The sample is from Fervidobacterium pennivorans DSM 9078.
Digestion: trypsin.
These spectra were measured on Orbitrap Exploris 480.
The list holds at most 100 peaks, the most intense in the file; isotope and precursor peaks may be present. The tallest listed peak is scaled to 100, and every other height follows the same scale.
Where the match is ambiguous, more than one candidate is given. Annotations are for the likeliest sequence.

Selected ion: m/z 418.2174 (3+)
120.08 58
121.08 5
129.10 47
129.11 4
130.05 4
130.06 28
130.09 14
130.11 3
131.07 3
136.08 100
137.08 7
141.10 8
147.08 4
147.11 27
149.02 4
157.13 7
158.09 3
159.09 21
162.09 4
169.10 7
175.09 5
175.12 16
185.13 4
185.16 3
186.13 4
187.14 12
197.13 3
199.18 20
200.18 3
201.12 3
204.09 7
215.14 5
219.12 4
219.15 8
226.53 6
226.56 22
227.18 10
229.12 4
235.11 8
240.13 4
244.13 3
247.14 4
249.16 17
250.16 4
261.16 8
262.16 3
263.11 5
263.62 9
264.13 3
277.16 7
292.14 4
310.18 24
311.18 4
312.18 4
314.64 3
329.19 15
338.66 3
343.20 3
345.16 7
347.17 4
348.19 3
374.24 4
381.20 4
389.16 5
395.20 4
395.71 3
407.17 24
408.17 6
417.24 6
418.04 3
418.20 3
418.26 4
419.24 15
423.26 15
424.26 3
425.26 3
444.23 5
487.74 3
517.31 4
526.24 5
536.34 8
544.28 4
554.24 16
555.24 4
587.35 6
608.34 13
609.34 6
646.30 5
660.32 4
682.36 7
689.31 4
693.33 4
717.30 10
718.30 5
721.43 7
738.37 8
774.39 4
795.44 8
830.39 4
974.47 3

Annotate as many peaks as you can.
120.08 is imm(F), 121.08 is imm(F) isotope, 129.10 is y1-H2O, 130.09 is y1-NH3, 136.08 is imm(Y), 137.08 is imm(Y) isotope, 147.08 is y2-NH3 2+, 147.11 is y1, 204.09 is b4 2+, 292.14 is b3, 310.18 is y2, 311.18 is y2 isotope, 389.16 is b4-H2O, 407.17 is b4, 408.17 is b4 isotope, 423.26 is y3, 424.26 is y3 isotope, 526.24 is a5, 536.34 is y4, 554.24 is b5, 555.24 is b5 isotope, 717.30 is b6, 718.30 is b6 isotope, 830.39 is b7

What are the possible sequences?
{"PGHDFYILYK": "firm"}

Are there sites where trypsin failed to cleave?
It has none.